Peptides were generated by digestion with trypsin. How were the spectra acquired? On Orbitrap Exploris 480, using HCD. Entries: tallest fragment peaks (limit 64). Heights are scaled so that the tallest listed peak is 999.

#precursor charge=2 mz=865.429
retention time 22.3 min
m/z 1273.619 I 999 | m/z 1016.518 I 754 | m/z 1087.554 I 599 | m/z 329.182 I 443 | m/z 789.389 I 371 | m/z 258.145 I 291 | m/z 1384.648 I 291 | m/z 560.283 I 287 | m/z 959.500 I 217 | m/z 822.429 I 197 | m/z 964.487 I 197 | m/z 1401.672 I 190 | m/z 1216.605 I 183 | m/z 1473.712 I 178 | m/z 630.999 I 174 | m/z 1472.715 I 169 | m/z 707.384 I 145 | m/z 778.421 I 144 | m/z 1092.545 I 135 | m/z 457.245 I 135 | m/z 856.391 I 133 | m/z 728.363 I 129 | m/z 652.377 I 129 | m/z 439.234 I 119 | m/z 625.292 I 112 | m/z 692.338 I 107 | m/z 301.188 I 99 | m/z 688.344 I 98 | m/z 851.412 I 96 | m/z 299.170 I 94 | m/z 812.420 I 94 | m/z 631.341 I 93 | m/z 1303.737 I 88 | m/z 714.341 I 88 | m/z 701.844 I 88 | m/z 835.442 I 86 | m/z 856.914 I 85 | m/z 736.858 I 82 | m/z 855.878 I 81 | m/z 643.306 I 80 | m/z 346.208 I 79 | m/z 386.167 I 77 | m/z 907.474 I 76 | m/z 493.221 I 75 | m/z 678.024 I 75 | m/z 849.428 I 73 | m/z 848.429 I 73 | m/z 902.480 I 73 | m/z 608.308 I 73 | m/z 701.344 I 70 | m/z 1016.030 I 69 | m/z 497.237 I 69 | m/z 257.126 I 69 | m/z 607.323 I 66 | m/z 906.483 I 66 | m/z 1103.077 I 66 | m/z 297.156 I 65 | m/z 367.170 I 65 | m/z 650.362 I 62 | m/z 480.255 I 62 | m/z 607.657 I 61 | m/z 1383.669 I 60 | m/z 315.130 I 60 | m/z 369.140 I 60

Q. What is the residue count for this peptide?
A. Peptide length = 18 residues.

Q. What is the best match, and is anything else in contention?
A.
#1 ASVAQGEAGGITQHIGAY	confident

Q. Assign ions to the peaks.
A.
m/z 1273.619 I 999 [y13] | m/z 1016.518 I 754 [y10] | m/z 1087.554 I 599 [y11] | m/z 329.182 I 443 [b4] | m/z 789.389 I 371 [y7] | m/z 258.145 I 291 [b3] | m/z 1384.648 I 291 [y14-NH3] | m/z 560.283 I 287 [y5] | m/z 959.500 I 217 [y9] | m/z 822.429 I 197 [?] | m/z 964.487 I 197 [?] | m/z 1401.672 I 190 [y14] | m/z 1216.605 I 183 [y12] | m/z 1473.712 I 178 [y15 isotope] | m/z 630.999 I 174 [?] | m/z 1472.715 I 169 [y15] | m/z 707.384 I 145 [?] | m/z 778.421 I 144 [?] | m/z 1092.545 I 135 [?] | m/z 457.245 I 135 [b5] | m/z 856.391 I 133 [?] | m/z 728.363 I 129 [?] | m/z 652.377 I 129 [?] | m/z 439.234 I 119 [b5-H2O] | m/z 625.292 I 112 [b7-H2O] | m/z 692.338 I 107 [y14-H2O++] | m/z 301.188 I 99 [a4] | m/z 688.344 I 98 [y6] | m/z 851.412 I 96 [?] | m/z 299.170 I 94 [internal-VAQ] | m/z 812.420 I 94 [?] | m/z 631.341 I 93 [?] | m/z 1303.737 I 88 [?] | m/z 714.341 I 88 [b8] | m/z 701.844 I 88 [y14++ isotope] | m/z 835.442 I 86 [?] | m/z 856.914 I 85 [parent-NH3++] | m/z 736.858 I 82 [y15++] | m/z 855.878 I 81 [?] | m/z 643.306 I 80 [b7] | m/z 346.208 I 79 [?] | m/z 386.167 I 77 [internal-AQGE] | m/z 907.474 I 76 [?] | m/z 493.221 I 75 [?] | m/z 678.024 I 75 [?] | m/z 849.428 I 73 [?] | m/z 848.429 I 73 [?] | m/z 902.480 I 73 [y8] | m/z 608.308 I 73 [?] | m/z 701.344 I 70 [y14++] | m/z 1016.030 I 69 [?] | m/z 497.237 I 69 [b6-NH3] | m/z 257.126 I 69 [internal-AQG] | m/z 607.323 I 66 [?] | m/z 906.483 I 66 [?] | m/z 1103.077 I 66 [?] | m/z 297.156 I 65 [?] | m/z 367.170 I 65 [?] | m/z 650.362 I 62 [?] | m/z 480.255 I 62 [y9++] | m/z 607.657 I 61 [?] | m/z 1383.669 I 60 [y14-H2O] | m/z 315.130 I 60 [internal-QGE] | m/z 369.140 I 60 [?]

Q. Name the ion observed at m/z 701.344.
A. The ion at m/z 701.344 is y14++, corresponding to the last 14 residues (QGEAGGITQHIGAY), charge 2+.

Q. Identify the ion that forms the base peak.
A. The signal at m/z 1273.619 is annotated y13: the last 13 residues (GEAGGITQHIGAY), charge 1+.

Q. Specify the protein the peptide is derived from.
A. Translation initiation factor IF-2 (infB, Q1DAM6), residues 595 to 612.

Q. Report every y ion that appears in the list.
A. y5, y6, y7, y8, y9, y10, y11, y12, y13, y14 and y15.